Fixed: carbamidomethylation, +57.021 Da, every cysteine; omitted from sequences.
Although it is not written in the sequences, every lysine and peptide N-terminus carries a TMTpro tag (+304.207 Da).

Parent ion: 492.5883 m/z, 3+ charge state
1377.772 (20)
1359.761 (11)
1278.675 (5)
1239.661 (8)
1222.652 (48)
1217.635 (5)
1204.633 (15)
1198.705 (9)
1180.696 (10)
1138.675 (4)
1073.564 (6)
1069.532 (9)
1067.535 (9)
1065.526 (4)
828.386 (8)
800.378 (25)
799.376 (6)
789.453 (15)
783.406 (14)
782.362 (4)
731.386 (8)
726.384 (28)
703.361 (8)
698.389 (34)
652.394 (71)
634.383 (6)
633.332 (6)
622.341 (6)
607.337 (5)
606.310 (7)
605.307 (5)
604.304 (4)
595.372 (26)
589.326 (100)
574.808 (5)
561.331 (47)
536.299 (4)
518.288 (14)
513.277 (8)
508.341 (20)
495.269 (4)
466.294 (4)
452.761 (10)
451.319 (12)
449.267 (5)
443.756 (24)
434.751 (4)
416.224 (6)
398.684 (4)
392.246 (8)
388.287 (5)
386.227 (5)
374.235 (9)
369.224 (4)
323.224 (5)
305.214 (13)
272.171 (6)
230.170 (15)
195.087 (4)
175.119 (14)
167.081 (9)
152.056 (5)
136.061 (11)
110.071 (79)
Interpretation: SGS[Phospho]AHGSGK (high, 99%)
PTMs: phosphorylation on S3; Precursor mass error: +0.3 ppm; Bonds covered: 7 of 8; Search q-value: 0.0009; Measured neutral mass: 1474.743 Da; Residues the ladder does not order: S3-A4
Fragment annotation: y1 451.319, y2 508.341, y3 595.372, y4 652.394, y5 789.453, b1 392.246, b2 449.267, y4-18 634.383, y5-18^2 386.227, b3-98 518.288, b4-98 589.326, b5-98 726.384, b6-98 783.406, int HG 195.087, Imm-H 110.071, whole tag 305.214

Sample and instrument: The sample originates from Mus musculus. Sample conditions: material: chondrocytes; extract: phosphopeptide enriched (Fe-NTA); fraction: 07. Digestion: trypsin. The measurements were made on Orbitrap Fusion Lumos.